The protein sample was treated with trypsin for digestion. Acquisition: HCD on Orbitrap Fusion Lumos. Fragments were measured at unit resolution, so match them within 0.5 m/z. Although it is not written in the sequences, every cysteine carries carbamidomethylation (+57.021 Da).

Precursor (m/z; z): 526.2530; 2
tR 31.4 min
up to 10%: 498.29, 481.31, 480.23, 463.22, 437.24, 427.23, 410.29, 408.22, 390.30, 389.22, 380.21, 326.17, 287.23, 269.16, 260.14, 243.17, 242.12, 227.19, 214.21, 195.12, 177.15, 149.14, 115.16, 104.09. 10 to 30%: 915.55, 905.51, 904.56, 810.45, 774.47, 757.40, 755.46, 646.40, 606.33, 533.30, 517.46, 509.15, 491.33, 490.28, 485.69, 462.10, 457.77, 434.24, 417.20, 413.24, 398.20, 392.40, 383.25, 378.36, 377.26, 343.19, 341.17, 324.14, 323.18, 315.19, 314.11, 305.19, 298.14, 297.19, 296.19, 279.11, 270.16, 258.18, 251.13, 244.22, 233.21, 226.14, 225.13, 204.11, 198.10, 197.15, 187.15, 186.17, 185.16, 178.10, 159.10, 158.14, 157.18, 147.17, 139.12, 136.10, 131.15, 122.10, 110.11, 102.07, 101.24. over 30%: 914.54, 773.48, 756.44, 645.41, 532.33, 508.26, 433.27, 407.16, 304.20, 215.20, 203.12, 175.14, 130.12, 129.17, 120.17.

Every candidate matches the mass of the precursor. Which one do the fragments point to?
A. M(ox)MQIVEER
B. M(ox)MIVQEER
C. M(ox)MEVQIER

Chosen: A (M(ox)MQIVEER). Count of matched b and y ions: 10 for A, 8 for B and 8 for C.

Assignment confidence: 0.95
Peak assignments:
- 175.14: y1
- 304.20: y2
- 433.27: y3
- 532.33: y4
- 645.41: y5
- 773.48: y6
- 904.56: y7
- 279.11: b2
- 407.16: b3
- 157.18: y1-H2O
- 158.14: y1-NH3
- 287.23: y2-NH3
- 755.46: y6-H2O
- 389.22: b3-H2O
- 120.17: a1
- 251.13: a2
- 517.46: parent-H2O²⁺
- 104.09: imm M
- 408.22: b3 M+1
- 434.24: y3 M+1
- 533.30: y4 M+1
- 646.40: y5 M+1
- 774.47: y6 M+1
- 905.51: y7 M+1